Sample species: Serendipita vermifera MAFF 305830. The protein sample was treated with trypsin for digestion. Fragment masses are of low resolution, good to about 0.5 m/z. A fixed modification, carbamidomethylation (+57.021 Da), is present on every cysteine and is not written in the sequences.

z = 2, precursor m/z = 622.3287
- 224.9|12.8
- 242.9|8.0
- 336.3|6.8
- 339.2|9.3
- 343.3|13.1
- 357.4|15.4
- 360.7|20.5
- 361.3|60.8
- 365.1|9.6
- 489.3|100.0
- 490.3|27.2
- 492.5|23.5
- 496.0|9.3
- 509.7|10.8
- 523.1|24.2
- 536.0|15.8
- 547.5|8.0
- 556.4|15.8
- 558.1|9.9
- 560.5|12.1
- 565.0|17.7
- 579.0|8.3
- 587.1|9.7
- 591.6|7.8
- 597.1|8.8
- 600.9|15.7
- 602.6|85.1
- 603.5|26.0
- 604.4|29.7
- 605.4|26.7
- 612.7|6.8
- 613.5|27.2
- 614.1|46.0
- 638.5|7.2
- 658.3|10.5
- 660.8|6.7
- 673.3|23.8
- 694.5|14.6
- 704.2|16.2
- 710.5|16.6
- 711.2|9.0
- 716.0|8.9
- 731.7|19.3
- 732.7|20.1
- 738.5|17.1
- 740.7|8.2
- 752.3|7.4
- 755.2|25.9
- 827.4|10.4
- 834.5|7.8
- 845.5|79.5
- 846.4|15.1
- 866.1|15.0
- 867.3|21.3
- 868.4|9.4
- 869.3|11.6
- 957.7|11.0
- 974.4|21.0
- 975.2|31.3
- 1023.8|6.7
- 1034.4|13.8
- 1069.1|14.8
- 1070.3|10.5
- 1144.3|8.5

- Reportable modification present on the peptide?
  The answer is no.

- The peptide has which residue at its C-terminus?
  Arginine, i.e. R.

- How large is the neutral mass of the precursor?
  In daltons, 1242.643, from (m/z − 1.00728) × 2.

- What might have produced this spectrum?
  VGLENELQWR
Estimated confidence: 99%

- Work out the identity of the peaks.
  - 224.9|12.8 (n/a)
- 242.9|8.0 (n/a)
- 336.3|6.8 (n/a)
- 339.2|9.3 (n/a)
- 343.3|13.1 (y2-H2O)
- 357.4|15.4 (n/a)
- 360.7|20.5 (n/a)
- 361.3|60.8 (y2)
- 365.1|9.6 (n/a)
- 489.3|100.0 (y3)
- 490.3|27.2 (y3 iso1)
- 492.5|23.5 (n/a)
- 496.0|9.3 (n/a)
- 509.7|10.8 (n/a)
- 523.1|24.2 (n/a)
- 536.0|15.8 (n/a)
- 547.5|8.0 (n/a)
- 556.4|15.8 (n/a)
- 558.1|9.9 (n/a)
- 560.5|12.1 (n/a)
- 565.0|17.7 (n/a)
- 579.0|8.3 (n/a)
- 587.1|9.7 (n/a)
- 591.6|7.8 (n/a)
- 597.1|8.8 (n/a)
- 600.9|15.7 (n/a)
- 602.6|85.1 (y4)
- 603.5|26.0 (y4 iso1)
- 604.4|29.7 (n/a)
- 605.4|26.7 (n/a)
- 612.7|6.8 (n/a)
- 613.5|27.2 (prec-H2O(2+))
- 614.1|46.0 (n/a)
- 638.5|7.2 (n/a)
- 658.3|10.5 (n/a)
- 660.8|6.7 (n/a)
- 673.3|23.8 (n/a)
- 694.5|14.6 (n/a)
- 704.2|16.2 (n/a)
- 710.5|16.6 (n/a)
- 711.2|9.0 (n/a)
- 716.0|8.9 (n/a)
- 731.7|19.3 (n/a)
- 732.7|20.1 (n/a)
- 738.5|17.1 (n/a)
- 740.7|8.2 (n/a)
- 752.3|7.4 (n/a)
- 755.2|25.9 (n/a)
- 827.4|10.4 (n/a)
- 834.5|7.8 (n/a)
- 845.5|79.5 (y6)
- 846.4|15.1 (y6 iso1)
- 866.1|15.0 (n/a)
- 867.3|21.3 (n/a)
- 868.4|9.4 (n/a)
- 869.3|11.6 (n/a)
- 957.7|11.0 (n/a)
- 974.4|21.0 (y7)
- 975.2|31.3 (n/a)
- 1023.8|6.7 (n/a)
- 1034.4|13.8 (n/a)
- 1069.1|14.8 (n/a)
- 1070.3|10.5 (n/a)
- 1144.3|8.5 (n/a)

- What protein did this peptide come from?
  FAS1 domain-containing protein (M408DRAFT_327899, A0A0C2XPV3), residues 261 to 270.

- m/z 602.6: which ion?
  That's y4 at m/z 602.6, in other words the last 4 residues (LQWR), charge 1+.